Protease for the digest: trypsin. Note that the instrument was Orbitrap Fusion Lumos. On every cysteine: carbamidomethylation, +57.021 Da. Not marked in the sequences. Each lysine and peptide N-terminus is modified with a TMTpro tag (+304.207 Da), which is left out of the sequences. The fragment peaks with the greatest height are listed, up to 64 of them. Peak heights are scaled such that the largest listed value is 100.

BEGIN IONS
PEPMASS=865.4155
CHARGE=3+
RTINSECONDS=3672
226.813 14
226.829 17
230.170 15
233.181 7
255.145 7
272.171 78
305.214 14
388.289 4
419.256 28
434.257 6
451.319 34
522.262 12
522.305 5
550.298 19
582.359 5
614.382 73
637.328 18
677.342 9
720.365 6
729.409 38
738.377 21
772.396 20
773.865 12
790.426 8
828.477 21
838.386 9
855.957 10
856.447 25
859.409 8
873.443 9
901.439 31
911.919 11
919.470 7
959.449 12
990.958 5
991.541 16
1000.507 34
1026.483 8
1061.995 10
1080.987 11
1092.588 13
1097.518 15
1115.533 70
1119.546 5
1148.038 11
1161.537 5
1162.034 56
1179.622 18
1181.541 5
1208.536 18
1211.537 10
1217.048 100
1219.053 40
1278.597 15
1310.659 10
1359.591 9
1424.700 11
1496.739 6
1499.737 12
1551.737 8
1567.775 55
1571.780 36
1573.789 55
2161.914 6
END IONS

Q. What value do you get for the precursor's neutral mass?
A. The neutral mass is 2593.225 Da, from (m/z − 1.00728) × 3.

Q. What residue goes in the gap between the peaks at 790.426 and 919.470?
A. The observed gap, 129.044, agrees with the residue mass of glutamate (E), 129.043.

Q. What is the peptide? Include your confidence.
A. ENELEEAVMSDRDTGAAAEPR
Match confidence: 0.99

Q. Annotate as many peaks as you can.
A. y2-NH3 255.145, y2 272.171, tag ion 305.214, b1 434.257, y10²⁺ 522.262, b3 677.342, y8 772.396, y15²⁺ 773.865, b4 790.426, y16²⁺ 838.386, p-H2O³⁺ 859.409, b13²⁺ 911.919, b5 919.470, y18²⁺ 959.449, b15²⁺ 990.958, b16²⁺ 1026.483, b17²⁺ 1061.995, y20²⁺ 1080.987, b18²⁺ 1097.518, b7 1119.546, b19²⁺ 1162.034, y13-NH3 1359.591